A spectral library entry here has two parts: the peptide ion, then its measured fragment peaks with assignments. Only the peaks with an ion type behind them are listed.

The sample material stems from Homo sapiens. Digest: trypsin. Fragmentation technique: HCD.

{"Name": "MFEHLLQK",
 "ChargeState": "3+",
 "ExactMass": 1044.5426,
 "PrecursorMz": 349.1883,
 "peaks": [[101.071, 121, "Q immonium"], [102.055, 53, "E immonium"], [104.053, 885, "M immonium"], [110.072, 761, "H immonium"], [120.081, 999, "F immonium"], [129.102, 507, "y1-18"], [130.086, 217, "y1-17"], [147.113, 206, "y1"], [223.155, 133, "int. HL-28"], [242.149, 101, "int. LQ"], [249.097, 179, "int. EH-18"], [251.120, 112, "a2"], [251.150, 195, "int. HL"], [257.160, 163, "y2-18"], [258.145, 213, "y2-17"], [267.108, 156, "int. EH"], [275.171, 100, "y2"], [319.702, 200, "y5(2+)"], [362.180, 115, "int. EHL-18"], [364.232, 48, "int. HLL"], [375.218, 109, "y6-18(2+)"], [380.194, 169, "int. EHL"], [388.254, 224, "y3"], [396.164, 116, "int. FEH-18"], [414.178, 312, "int. FEH"], [457.758, 106, "y7(2+)"], [492.290, 41, "int. HLLQ"], [501.338, 166, "y4"], [527.260, 153, "int. FEHL"], [638.393, 187, "y5"], [767.442, 36, "y6"]]}
Reliability: 99%